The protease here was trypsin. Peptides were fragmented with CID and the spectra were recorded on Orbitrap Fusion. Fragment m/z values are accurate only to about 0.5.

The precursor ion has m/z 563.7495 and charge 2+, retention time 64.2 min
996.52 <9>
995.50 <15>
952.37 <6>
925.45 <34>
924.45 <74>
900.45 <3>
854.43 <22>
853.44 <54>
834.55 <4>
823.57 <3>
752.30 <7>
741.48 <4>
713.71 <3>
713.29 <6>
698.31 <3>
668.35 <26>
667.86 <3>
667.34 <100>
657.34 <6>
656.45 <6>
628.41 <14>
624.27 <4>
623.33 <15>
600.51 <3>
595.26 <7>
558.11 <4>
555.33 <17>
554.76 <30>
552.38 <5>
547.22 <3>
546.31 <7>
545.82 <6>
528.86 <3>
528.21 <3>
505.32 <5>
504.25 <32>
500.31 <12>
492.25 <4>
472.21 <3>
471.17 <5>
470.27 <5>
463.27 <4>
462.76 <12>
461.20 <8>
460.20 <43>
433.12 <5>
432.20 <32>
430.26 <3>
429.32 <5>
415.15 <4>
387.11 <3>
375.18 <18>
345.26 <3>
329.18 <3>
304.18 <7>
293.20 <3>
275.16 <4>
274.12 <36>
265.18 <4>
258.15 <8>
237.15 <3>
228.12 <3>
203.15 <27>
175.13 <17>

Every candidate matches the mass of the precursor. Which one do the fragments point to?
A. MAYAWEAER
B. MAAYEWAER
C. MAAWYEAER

C = MAAWYEAER. b and y ions matched: 13 for A, 13 for B and 16 for C.

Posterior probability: 0.99
Fragment ions: 175.13 = y1 or a2; 203.15 = b2; 274.12 = b3; 304.18 = y2; 375.18 = y3; 460.20 = b4; 461.20 = b4 isotope; 462.76 = y7^2; 504.25 = y4; 505.32 = y4 isotope; 554.76 = p-H2O^2; 595.26 = a5; 623.33 = b5; 624.27 = b5 isotope; 667.34 = y5; 752.30 = b6; 853.44 = y6; 854.43 = y6 isotope; 924.45 = y7; 925.45 = y7 isotope; 952.37 = b8; 995.50 = y8; 996.52 = y8 isotope